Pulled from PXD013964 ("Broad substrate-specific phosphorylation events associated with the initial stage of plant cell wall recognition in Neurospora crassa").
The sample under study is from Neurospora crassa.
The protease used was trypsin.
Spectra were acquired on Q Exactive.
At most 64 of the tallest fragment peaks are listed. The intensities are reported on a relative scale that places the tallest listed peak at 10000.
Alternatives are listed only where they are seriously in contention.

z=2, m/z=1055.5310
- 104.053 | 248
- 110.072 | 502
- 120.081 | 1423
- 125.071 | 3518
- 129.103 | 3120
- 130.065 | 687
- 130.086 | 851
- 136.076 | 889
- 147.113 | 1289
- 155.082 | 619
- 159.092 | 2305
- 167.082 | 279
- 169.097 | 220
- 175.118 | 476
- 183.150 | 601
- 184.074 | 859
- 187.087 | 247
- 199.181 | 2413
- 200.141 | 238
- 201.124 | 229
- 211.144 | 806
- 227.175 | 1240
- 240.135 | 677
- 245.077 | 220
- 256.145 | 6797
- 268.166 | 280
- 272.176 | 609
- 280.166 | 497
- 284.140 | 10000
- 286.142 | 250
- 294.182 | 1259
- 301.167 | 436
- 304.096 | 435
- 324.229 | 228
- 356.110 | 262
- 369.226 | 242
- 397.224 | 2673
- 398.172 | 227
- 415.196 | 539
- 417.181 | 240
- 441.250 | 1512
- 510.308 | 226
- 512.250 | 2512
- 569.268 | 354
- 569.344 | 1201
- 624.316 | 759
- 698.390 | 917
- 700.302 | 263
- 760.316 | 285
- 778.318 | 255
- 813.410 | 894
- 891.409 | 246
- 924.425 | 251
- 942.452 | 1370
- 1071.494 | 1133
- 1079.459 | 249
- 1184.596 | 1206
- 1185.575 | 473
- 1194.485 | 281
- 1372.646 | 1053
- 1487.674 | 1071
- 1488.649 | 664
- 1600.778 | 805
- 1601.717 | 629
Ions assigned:
147.113	y1
294.182	y2
441.250	y3
569.344	y4
698.390	y5
813.410	y6
942.452	y7
1071.494	y8
1184.596	y9
1372.646	y11
1487.674	y12
1600.778	y13
227.175	b2
324.229	b3
510.308	b4
129.103	y1-18
130.086	y1-17
199.181	a2
286.142	internal LDG
304.096	internal DGM
397.224	internal LPW
415.196	internal WLD
417.181	internal LDGM
512.250	internal PWLD
569.268	internal PWLDG
104.053	imm. M
120.081	imm. F
159.092	imm. W
Proposed sequence: LLPWLDGMLEEDEKFFK
Posterior probability: 0.99
Could also be: none found
Chemical formula: C100H148N20O28S; Error: -0.9 ppm; Explained intensity: 49%; Cleavages seen: 14 of 16; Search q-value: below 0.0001; Protein match: Fructose-bisphosphate aldolase (fba, P53444); Protein positions: 118-134; Observed mass: 2109.047 Da; Order not fixed by the main ion series: G7-M8